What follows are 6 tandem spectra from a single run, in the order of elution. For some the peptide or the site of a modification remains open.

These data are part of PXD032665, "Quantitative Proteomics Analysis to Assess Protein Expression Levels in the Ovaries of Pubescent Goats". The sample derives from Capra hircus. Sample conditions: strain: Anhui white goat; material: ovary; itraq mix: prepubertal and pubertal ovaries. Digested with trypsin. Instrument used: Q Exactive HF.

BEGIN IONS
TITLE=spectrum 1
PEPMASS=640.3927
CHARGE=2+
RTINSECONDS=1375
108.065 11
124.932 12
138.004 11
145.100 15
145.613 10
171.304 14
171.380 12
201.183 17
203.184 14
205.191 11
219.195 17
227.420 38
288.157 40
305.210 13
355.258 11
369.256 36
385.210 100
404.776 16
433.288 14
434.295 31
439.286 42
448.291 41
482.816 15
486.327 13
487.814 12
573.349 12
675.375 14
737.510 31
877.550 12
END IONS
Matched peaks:
288.157  y3
385.210  y4
737.510  b1
487.814  b4-H2O++
Possible identities:
  (itraq8)-K(itraq8)ASPPTA (0.45)

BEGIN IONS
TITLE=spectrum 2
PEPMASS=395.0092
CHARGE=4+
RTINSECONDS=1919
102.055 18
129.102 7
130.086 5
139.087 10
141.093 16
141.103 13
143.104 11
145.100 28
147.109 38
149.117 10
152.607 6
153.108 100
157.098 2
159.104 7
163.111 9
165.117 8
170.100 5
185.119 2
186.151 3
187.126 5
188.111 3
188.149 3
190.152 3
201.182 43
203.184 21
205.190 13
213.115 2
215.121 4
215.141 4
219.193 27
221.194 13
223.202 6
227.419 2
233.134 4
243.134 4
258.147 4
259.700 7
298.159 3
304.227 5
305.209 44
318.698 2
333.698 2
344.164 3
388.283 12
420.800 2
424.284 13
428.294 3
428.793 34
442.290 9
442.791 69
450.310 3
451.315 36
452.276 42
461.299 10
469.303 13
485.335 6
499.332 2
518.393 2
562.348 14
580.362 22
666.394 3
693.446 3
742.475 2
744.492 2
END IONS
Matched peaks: no assignments
Possible identities: unidentified

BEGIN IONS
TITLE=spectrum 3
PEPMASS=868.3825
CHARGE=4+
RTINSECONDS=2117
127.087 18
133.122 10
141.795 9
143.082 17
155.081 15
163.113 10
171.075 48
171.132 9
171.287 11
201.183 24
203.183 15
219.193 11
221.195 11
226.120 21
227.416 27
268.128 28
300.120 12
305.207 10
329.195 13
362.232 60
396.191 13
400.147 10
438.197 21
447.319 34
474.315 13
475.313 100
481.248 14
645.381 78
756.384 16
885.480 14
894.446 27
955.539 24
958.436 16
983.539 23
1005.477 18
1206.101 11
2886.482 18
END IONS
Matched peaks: no assignments
Possible identities: not identified

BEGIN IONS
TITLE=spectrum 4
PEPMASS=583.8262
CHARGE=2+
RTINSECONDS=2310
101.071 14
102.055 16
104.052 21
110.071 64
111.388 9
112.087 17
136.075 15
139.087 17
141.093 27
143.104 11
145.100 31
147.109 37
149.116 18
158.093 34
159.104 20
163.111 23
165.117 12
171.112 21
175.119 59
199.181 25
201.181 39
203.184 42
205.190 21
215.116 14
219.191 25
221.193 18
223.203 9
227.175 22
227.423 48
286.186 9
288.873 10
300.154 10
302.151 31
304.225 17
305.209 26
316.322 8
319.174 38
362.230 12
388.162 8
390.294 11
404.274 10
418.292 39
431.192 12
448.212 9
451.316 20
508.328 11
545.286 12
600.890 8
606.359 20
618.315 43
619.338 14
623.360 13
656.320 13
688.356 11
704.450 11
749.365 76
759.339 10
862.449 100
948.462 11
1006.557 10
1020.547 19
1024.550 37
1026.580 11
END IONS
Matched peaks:
175.119  y1
319.174  y3
448.212  y4
618.315  y6
749.365  y7
418.292  b1
606.359  b3
158.093  y1-NH3
215.116  y2-NH3
302.151  y3-NH3
431.192  y4-NH3
390.294  a1
300.154  int GLE
102.055  immonium E
104.052  immonium M
112.087  immonium R-NH3
Possible identities:
  (itraq8)-IMGLESGR (0.80)

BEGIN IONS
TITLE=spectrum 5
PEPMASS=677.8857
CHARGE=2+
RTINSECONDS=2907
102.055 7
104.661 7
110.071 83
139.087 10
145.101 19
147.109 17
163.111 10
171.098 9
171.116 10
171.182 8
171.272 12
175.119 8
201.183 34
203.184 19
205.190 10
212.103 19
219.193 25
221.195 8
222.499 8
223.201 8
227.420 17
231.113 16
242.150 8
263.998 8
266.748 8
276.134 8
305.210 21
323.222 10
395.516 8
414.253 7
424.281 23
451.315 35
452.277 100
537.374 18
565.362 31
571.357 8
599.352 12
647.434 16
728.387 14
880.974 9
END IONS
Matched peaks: no assignments
Possible identities: unidentified

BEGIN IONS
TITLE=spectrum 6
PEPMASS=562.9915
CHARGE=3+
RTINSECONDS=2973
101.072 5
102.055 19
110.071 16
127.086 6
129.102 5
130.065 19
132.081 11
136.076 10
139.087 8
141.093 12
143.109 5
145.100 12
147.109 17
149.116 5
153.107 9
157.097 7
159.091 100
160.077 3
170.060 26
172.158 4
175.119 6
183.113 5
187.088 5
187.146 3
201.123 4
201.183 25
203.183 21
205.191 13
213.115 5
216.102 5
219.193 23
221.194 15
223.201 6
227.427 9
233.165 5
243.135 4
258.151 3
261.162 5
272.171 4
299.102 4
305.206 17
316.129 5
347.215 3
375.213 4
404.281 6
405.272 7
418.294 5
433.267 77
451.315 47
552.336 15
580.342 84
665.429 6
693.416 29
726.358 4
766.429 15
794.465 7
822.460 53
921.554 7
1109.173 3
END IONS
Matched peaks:
451.315  y1
766.429  y3
433.267  b1
693.416  b3
822.460  b4
405.272  a1
552.336  a2
665.429  a3
794.465  a4
316.129  int WE
102.055  immonium E
159.091  immonium W
Possible identities:
  (itraq8)-QFLEVWEK(itraq8) (0.85)